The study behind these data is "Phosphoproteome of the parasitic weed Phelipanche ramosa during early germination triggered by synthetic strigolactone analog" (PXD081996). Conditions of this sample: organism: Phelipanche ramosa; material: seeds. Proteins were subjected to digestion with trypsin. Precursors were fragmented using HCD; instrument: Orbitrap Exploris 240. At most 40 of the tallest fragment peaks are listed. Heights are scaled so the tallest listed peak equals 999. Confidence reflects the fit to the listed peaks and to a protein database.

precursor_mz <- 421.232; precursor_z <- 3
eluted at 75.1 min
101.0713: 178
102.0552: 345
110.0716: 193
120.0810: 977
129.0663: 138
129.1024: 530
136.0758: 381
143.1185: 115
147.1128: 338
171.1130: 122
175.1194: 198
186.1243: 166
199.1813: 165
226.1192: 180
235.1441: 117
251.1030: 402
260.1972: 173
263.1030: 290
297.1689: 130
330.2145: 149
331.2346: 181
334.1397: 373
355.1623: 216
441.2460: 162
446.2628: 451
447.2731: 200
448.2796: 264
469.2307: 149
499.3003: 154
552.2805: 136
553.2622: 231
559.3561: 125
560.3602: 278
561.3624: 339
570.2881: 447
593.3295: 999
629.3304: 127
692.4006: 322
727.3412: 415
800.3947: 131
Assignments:
101.0713  Imm-Q
102.0552  Imm-E
120.0810  Imm-F
129.1024  y1-18
147.1128  y1
226.1192  int(PQ)
260.1972  y2
263.1030  int(FD)
297.1689  y5(2+)
331.2346  y3
334.1397  int(FDA)
355.1623  int(PQE)
441.2460  b4
446.2628  y4
552.2805  b5-18
553.2622  b5-17
570.2881  b5
593.3295  y5
692.4006  y6
Top hit: KSPQEVFDAIK (tentative, 50%) or KSPQEVFDALK (tentative, 50%)
I/L variants: identical fragment masses.